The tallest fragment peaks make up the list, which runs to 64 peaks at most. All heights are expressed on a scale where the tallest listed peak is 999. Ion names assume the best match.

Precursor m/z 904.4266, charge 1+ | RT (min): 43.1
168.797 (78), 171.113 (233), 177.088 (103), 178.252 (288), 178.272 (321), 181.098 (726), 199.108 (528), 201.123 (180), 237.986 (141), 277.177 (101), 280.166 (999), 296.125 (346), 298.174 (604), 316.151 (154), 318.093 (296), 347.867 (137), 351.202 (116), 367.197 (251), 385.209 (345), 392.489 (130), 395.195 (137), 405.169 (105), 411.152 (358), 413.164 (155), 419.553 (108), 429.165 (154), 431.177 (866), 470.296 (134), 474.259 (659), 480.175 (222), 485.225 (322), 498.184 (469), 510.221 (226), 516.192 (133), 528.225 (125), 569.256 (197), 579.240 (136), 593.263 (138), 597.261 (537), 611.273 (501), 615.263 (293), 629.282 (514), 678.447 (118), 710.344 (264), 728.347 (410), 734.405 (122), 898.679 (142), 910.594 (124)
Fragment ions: 177.088 y2, 201.123 b2, 316.151 b3, 318.093 int SDD, 385.209 int PTVS, 413.164 b4-H2O, 429.165 int DDPT, 431.177 b4, 474.259 y5, 510.221 b5-H2O, 528.225 b5, 611.273 b6-H2O, 629.282 b6, 710.344 b7-H2O, 728.347 b7
ID: LSDDPTVSA
Confidence: 0.99
Other possibilities: none close
Formula: C37H61N9O17
Precursor mass error: +0.9 ppm
Intensity explained: 36%
Backbone bonds with an ion: 6 of 8
Protein match: Proteasome assembly chaperone 2 (PSMG2, Q969U7)
Order taken from the database: L1-S2, S8-A9

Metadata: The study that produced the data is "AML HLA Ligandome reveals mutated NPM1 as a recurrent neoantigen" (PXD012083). Sample source (organism): Homo sapiens. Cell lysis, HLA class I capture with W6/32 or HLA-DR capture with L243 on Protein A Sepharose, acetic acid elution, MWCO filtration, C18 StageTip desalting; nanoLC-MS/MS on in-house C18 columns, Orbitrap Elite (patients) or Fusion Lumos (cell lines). Sample details: clinical group: acute myeloid leukemia; extract: HLA-bound peptides (immunoprecipitation). Digestion enzyme: none used. The fragments were produced by HCD.